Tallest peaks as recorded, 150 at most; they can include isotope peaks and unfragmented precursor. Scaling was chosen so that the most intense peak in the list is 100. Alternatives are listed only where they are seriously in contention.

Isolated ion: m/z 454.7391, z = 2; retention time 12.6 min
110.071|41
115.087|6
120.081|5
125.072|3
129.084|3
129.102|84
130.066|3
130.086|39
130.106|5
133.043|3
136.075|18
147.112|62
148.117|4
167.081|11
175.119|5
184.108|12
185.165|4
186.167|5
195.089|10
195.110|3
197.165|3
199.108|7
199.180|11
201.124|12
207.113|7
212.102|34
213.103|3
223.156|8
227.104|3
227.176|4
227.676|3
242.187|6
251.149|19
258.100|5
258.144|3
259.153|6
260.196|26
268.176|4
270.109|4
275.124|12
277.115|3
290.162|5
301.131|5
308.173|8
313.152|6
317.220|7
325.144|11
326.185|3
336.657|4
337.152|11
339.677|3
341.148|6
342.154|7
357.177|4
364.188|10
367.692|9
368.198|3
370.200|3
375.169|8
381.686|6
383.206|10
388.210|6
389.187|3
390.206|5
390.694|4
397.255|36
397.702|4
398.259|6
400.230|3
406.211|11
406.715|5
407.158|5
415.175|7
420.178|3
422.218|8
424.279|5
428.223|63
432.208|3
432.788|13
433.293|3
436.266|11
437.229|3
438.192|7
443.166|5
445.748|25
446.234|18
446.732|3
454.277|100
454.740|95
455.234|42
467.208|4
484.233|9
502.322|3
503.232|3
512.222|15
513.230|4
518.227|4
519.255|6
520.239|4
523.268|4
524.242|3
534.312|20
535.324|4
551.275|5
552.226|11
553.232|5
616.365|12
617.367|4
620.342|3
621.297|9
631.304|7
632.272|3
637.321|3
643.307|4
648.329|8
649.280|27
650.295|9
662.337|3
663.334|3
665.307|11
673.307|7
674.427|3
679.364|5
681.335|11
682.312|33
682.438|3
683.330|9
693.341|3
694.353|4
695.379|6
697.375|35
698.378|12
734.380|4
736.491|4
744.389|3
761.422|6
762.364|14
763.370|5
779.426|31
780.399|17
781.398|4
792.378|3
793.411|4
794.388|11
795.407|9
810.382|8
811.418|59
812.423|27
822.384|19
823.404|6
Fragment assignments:
147.112  y1
260.196  y2
397.255  y3
534.312  y4
697.375  y5
811.418  y6
406.211  y6++
212.102  b2
375.169  b3
512.222  b4
649.280  b5
325.144  b5++
762.364  b6
381.686  b6++
129.102  y1-H2O
130.086  y1-NH3
242.187  y2-H2O
794.388  y6-NH3
397.702  y6-NH3++
184.108  a2
454.740  prec++
388.210  internal-HHL
552.226  internal-NYHH
110.071  imm. H
136.075  imm. Y
130.106  y1-H2O 13C
148.117  y1 13C
213.103  b2 13C
398.259  y3 13C
406.715  y6++ 13C
513.230  b4 13C
553.232  internal-NYHH 13C
698.378  y5 13C
763.370  b6 13C
812.423  y6 13C
Candidate sequences:
- PNYHHLK (0.99)
PTMs: none | Formula: C42H61N13O10 | Precursor error: -3.1 ppm | Explained intensity: 45% | Bond coverage: 6 of 6 | Organism: Homo sapiens | Precursor neutral mass: 907.464 Da

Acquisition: The sample originates from Homo sapiens. Biopsy ground in liquid nitrogen, TCA/acetone precipitation, urea solubilisation, reduction/alkylation, trypsin digestion; EASY-nLC 1200 nanoflow LC, Orbitrap Exploris 480, label-free. Peptides were generated by digestion with trypsin. Acquisition: HCD on Orbitrap Exploris 480.